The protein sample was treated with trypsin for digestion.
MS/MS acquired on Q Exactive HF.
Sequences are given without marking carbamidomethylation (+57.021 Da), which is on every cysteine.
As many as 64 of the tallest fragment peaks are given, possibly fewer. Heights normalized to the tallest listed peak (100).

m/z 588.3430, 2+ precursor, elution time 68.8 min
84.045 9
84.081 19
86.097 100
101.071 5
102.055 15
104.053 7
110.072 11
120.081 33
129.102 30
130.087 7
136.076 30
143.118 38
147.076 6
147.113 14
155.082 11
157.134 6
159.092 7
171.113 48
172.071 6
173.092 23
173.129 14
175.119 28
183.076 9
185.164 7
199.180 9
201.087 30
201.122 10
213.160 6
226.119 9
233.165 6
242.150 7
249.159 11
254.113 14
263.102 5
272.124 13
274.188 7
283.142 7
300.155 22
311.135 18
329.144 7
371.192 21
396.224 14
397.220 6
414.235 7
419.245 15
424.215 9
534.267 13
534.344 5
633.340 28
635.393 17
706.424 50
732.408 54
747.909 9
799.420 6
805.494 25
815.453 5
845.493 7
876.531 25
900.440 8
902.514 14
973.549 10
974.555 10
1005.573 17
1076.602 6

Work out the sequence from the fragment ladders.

At charge 2+, a precursor m/z of 588.3430 gives a neutral mass of 1174.671 Da.

y series | from C-terminus | start H2O + H+ (19.018):
y1 175.119: +156.101 = R
y2 274.188: +99.069 = V
y4 534.344: +260.156 = a gap, perhaps F + L/I
y5 635.393: +101.049 = T
y6 706.424: +71.031 = A
y7 805.494: +99.070 = V
y8 876.531: +71.037 = A
y9 1005.573: +129.042 = E
y10 1076.602: +71.029 = A
Remainder from the last y ion to MH+: 99.08 = V

b ladder as read from the N-terminus, with a proton (1.007) as the base:
b2 171.113: +170.106 = a gap, perhaps A + V, or G + L/I
b3 300.155: +129.042 = E
b4 371.192: +71.037 = A

What the steps support is VAEAVAT[gap 260.156]VR; they leave the rest open.

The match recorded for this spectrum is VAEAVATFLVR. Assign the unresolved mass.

FL weighs 260.152, for the gap of 260.156.
The peptide's calculated mass is 1174.671 Da.

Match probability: 99%
What each peak is: 86.097 [imm(L/I)], 706.424 [y6], 171.113 [b2], 143.118 [a2], 120.081 [imm(F)], 201.087 [int. AE], 175.119 [y1], 876.531 [y8], 805.494 [y7], 173.092 [int. AT], 300.155 [b3], 371.192 [b4], 635.393 [y5], 1005.573 [y9], 102.055 [imm(E)], 254.113 [int. AEA-H2O], 272.124 [int. AEA], 155.082 [int. AT-H2O], 84.045 [imm(E-H2O)], 183.076 [int. AE-H2O], 242.150 [int. AVA], 185.164 [int. LV-CO], 274.188 [y2], 213.160 [int. LV], 1076.602 [y10], 534.344 [y4]